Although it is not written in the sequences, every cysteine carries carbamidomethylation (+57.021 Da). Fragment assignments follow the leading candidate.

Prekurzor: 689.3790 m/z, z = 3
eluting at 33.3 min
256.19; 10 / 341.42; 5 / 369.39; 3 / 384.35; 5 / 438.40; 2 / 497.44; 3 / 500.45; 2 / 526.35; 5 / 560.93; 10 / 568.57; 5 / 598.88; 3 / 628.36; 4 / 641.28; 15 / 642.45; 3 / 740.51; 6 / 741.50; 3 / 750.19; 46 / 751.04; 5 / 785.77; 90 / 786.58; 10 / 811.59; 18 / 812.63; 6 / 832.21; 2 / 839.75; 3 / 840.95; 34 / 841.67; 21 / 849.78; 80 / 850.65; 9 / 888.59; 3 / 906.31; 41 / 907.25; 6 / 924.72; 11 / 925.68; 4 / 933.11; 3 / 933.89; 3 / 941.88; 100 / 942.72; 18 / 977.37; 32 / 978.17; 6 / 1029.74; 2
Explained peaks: 941.88 is y17²⁺; 785.77 is y14²⁺; 849.78 is y15²⁺; 750.19 is y13²⁺; 906.31 is y16²⁺; 977.37 is y18²⁺; 811.59 is y7; 641.28 is y5 or y11²⁺; 924.72 is y8; 256.19 is b3; 560.93 is y15-H2O³⁺; 740.51 is y6; 812.63 is y7+i; 568.57 is b6; 526.35 is y4; 925.68 is y8+i; 497.44 is b5; 741.50 is y6+i; 369.39 is b4; 839.75 is b16²⁺; 1029.74 is b10
Candidate: IAALQAFADQLIAVDHYAK[Label:13C(6)15N(2)] (near certain, 99%)
PTMs: a heavy SILAC label on K19 | Molecular formula: C89[13C]6H148N22[15N]2O27 | Backbone bonds with an ion: 12 of 18 | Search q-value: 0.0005 | Taxon: Mus musculus | Measured neutral mass: 2065.115 Da | Residues the ladder does not order: F7-Q10, V14-D15, Y17-K19

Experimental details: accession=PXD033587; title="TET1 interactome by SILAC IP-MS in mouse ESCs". The sample under study is from Mus musculus. Cleaved with trypsin. These are CID spectra acquired on LTQ Orbitrap Velos. The fragment scans are low resolution (about ±0.5 m/z).